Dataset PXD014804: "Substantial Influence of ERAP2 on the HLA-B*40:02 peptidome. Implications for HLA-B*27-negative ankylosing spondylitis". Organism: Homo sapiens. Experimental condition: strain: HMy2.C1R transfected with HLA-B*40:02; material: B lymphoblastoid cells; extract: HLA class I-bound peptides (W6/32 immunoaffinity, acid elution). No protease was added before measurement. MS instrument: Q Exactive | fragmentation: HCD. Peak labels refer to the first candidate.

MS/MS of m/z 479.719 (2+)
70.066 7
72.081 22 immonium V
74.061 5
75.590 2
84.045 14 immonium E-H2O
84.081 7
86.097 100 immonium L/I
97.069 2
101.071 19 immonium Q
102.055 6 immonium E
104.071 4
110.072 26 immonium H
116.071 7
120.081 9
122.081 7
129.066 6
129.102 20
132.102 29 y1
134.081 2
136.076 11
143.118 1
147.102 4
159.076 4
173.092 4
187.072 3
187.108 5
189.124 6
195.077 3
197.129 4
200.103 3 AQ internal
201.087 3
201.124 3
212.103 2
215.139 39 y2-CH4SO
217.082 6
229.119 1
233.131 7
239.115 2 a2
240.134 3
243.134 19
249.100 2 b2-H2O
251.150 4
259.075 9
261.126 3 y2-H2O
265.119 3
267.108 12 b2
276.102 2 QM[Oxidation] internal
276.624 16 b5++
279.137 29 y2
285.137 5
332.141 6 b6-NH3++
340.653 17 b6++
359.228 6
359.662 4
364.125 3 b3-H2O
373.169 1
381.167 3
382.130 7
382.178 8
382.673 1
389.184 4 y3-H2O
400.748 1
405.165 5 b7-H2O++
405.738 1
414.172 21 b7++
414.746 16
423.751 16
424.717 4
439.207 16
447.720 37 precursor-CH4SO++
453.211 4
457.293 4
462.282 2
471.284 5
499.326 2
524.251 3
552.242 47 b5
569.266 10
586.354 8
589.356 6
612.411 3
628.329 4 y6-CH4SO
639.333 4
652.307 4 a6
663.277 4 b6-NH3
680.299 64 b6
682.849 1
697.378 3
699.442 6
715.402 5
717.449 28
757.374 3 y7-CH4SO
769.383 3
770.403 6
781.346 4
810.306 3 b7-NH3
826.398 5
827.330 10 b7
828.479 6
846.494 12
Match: HEDVAQM[Oxidation]L
Est. probability: 99%
Modified residues: oxidation on M7 | Calculated mass: 957.4226 Da | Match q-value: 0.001 | Neutral mass: 957.423 Da | Order not shown by the fragments: H1-E2, D3-A5
Likely interfering peptide: LEKKLSEL [z=2] - b2 243.134, b4 499.326, y5 589.356, b5 612.411, b6 699.442, y6 717.449, b7 828.479, y7 846.494